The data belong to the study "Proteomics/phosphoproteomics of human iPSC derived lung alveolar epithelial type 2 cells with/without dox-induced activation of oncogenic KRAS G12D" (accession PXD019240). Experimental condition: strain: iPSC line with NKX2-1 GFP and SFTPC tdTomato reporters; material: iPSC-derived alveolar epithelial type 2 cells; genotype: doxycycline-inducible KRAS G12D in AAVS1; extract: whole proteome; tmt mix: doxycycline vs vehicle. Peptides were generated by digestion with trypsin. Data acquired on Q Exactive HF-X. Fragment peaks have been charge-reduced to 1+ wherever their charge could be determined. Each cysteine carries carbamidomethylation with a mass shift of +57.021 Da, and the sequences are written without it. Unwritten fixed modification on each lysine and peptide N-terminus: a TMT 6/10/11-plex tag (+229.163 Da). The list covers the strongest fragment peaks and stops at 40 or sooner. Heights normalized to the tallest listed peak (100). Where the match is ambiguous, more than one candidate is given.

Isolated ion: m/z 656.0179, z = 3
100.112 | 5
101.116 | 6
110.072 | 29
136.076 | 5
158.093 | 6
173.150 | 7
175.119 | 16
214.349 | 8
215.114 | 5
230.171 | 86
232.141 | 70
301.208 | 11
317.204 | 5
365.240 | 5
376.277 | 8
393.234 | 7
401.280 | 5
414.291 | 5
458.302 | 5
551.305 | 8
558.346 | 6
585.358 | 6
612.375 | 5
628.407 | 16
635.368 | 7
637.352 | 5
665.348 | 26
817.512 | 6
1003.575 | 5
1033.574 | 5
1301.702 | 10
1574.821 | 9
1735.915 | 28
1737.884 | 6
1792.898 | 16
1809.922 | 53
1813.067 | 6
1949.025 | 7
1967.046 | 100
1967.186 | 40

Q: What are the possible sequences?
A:
1) YGTNPSNGEKLDGR | very strong, 99%

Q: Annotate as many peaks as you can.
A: 136.08 (Y immonium) | 158.09 (y1-NH3) | 175.12 (y1) | 215.11 (y2-NH3) | 230.17 (tag ion) | 232.14 (y2) | 365.24 (a1) | 393.23 (b1) | 551.31 (b3) | 637.35 (a4) | 665.35 (b4) | 817.51 (y5) | 1003.58 (y7) | 1301.70 (y10)

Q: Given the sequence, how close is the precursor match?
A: The theoretical m/z is 656.0180, which gives an error of -0.1 ppm.

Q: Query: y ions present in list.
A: y1, y2, y5, y7 and y10.

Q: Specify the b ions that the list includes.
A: b1, b3 and b4.